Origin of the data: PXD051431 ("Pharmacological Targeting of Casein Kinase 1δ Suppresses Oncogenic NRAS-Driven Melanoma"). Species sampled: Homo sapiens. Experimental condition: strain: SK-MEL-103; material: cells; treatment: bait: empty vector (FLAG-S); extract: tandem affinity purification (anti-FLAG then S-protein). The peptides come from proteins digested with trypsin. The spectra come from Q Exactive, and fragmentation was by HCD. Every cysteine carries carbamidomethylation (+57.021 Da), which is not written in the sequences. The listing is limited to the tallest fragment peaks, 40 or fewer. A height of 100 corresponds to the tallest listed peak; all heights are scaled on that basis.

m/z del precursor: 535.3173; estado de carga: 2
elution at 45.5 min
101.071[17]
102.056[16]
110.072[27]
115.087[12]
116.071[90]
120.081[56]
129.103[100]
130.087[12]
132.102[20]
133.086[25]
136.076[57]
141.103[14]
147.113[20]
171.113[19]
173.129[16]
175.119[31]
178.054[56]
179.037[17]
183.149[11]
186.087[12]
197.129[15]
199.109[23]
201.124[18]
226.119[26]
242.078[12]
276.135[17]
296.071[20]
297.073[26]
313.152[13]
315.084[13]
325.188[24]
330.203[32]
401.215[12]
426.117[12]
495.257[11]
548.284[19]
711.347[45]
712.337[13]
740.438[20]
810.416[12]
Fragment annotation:
132.102	y1
330.203	y3
740.438	b7
101.071	imm. Q
Rank 1: KVPQVSTPTL
P(correct): 30%